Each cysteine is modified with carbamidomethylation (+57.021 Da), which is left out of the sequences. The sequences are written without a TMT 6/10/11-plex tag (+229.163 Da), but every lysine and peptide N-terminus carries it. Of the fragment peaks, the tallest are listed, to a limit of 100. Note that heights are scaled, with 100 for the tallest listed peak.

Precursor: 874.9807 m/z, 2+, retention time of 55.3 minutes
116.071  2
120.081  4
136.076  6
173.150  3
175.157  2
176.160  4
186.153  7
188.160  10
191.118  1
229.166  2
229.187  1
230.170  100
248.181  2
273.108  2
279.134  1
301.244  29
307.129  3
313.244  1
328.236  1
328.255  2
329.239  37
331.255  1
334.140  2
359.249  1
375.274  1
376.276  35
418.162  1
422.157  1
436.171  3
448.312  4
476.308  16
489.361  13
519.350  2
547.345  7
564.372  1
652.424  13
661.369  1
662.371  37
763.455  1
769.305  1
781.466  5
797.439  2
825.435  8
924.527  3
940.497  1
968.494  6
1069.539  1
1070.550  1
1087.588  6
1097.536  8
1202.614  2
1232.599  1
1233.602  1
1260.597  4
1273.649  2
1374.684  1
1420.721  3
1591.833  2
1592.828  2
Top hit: VFADYE(me)EYIK
P(correct): 90%
Molecular formula: C78[13C]8H127N13[15N]2O23
Error: +1.7 ppm
Matched intensity: 88%
Bonds covered: 9 of 9
Protein's organism: Mus musculus
Order taken from the database: none
Peak annotations: y1 at 376.28 | y2 at 489.36 | y3 at 652.42 | y4 at 781.47 | y5 at 924.53 | y6 at 1087.59 | y7 at 1202.61 | y8 at 1273.65 | y9 at 1420.72 | b1 at 329.24 | b2 at 476.31 | b3 at 547.35 | b4 at 662.37 | b5 at 825.44 | b6 at 968.49 | b7 at 1097.54 | b8 at 1260.60 | y1-NH3 at 359.25 | y4-H2O at 763.46 | a1 at 301.24 | a2 at 448.31 | a3 at 519.35 | a5 at 797.44 | a6 at 940.50 | a7 at 1069.54 | a8 at 1232.60 | E(me)E internal at 273.11 | YE(me)-CO internal at 279.13 | YE(me) internal at 307.13 | FAD internal at 334.14 | YE(me)E-H2O internal at 418.16 | DYE(me) internal at 422.16 | YE(me)E internal at 436.17 | F immonium at 120.08 | Y immonium at 136.08 | cleaved tag at 230.17 | a7 isotope at 1070.55 | a8 isotope at 1233.60

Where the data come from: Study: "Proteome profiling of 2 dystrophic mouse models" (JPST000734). This one is from Mus musculus. Recorded for this sample: strain: C57BL/6 background; material: tibialis anterior muscle; health: mixed: healthy and Duchenne muscular dystrophy models; time: 80 weeks of age; multiplexed genotypes: wild type, mdx, mdx52 (3 mice each); fraction: IEF fraction 43. The protease used was trypsin. The measurements used Q Exactive as the mass spectrometer and HCD for fragmentation.